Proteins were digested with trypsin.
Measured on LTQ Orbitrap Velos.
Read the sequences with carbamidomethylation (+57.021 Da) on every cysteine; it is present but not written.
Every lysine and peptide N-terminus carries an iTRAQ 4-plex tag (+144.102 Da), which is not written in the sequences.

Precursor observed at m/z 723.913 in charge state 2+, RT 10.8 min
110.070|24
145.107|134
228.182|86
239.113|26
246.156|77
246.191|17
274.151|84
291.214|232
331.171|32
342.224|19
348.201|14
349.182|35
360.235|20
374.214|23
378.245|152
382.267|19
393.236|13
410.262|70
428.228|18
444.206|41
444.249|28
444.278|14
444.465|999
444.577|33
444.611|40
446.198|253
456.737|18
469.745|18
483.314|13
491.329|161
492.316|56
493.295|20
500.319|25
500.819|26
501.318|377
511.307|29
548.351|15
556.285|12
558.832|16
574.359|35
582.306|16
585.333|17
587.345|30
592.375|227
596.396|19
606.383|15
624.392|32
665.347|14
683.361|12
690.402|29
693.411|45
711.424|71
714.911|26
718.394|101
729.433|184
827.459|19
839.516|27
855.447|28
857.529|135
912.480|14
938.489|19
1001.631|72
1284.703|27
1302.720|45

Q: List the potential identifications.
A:
#1 EGDKHTLSK, almost certain, 99%

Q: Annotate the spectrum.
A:
ion	m/z
y6++	501.318
b3	446.198
y1	291.214
y4	592.375
y5	729.433
y3	491.329
y2	378.245
whole tag	145.107
b4	718.394
b1	274.151
a1	246.156
y6	1001.631
y5-H2O	711.424
internal KH	410.262
y6-H2O++	492.316
y4-H2O	574.359
b2	331.171
internal KHTL	624.392
y8++	587.345
a4	690.402
internal KHT	511.307
b5	855.447
internal HT	239.113
p-H2O++	714.911
immonium H	110.070
y2-H2O	360.235
internal KHT-H2O	493.295
b6-H2O	938.489
internal KH-CO	382.267
a5	827.459
b6-H2O++	469.745
b5++	428.228
internal GDKH	582.306
y7++	558.832

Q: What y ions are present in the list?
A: y1, y2, y3, y4, y5, y6, y7 and y8.

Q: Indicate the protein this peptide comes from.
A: Protein S100-A6 (S100A6, P06703), residues 23 to 31.